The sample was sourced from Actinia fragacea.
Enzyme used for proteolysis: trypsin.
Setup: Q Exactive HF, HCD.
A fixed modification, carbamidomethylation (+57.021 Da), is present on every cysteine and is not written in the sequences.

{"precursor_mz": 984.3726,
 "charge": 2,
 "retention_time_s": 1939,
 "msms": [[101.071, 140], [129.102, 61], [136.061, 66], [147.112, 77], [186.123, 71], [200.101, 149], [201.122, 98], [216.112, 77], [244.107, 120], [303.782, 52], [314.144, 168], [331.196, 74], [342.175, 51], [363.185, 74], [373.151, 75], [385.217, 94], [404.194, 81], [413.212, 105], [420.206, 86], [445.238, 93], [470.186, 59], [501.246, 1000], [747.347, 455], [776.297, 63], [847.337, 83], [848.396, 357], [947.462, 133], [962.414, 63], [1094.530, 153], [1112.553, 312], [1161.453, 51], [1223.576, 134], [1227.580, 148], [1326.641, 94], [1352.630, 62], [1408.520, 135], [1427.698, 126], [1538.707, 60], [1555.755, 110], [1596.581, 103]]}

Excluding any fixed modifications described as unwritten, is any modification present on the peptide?
None to report.

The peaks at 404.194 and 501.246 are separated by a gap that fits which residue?
The separation is 97.052, consistent with proline (P) at residue mass 97.053.

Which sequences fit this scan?
GWQGMSCENAACDPPCK - confident, 99%

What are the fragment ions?
y1 147.112 | y3 404.194 | y4 501.246 | y6 776.297 | y7 847.337 | y10 1161.453 | y12 1408.520 | y14 1596.581 | b2 244.107 | y1-H2O 129.102 | a2 216.112 | imm(Q) 101.071

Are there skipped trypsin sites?
Zero.

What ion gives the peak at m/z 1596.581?
The m/z 1596.581 peak is y14, meaning the last 14 residues (GMSCENAACDPPCK), charge 1+.

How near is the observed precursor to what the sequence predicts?
theoretical_mz=984.3788; error=-6.3 ppm.